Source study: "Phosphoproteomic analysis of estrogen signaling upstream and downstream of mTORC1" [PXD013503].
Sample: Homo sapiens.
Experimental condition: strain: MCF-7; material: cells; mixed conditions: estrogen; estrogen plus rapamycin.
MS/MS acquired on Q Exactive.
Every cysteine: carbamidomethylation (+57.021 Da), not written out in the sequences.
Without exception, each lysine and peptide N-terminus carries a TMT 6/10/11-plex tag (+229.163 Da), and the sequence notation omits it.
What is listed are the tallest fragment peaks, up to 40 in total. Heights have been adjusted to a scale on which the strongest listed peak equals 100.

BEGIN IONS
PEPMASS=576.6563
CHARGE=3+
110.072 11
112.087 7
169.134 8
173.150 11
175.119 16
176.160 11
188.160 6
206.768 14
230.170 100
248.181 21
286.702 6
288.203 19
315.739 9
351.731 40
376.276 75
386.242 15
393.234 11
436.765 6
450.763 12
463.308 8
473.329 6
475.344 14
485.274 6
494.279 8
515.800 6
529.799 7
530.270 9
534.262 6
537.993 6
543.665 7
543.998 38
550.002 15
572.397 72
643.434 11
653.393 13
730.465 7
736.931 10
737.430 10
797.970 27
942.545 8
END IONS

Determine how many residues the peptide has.
Peptide length = 9 residues.

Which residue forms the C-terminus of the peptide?
Lysine, written K.

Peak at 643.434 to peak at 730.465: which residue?
The residue mass of serine (S) is 87.032, which matches the gap of 87.031.

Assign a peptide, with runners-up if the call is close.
{"KDS[Phospho]ESAPVK": "very strong"}

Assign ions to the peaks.
230.170 whole tag, 376.276 y1, 572.397 y3, 351.731 b2²⁺, 543.998 prec-H3PO4³⁺, 386.242 b3-H3PO4²⁺, 475.344 y2, 450.763 b4-H3PO4²⁺, 643.434 y4, 494.279 b5-H3PO4²⁺, 730.465 y5, 529.799 b6-H3PO4²⁺, 286.702 y3²⁺, 534.262 b5-H2O²⁺

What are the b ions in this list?
b2.

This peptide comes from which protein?
SWI/SNF complex subunit SMARCC2 (SMARCC2, Q8TAQ2), residues 365 to 373.

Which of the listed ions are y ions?
y1, y2, y3, y4 and y5.

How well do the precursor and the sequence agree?
The calculated m/z equals 576.6564; accordingly, the error equals -0.2 ppm.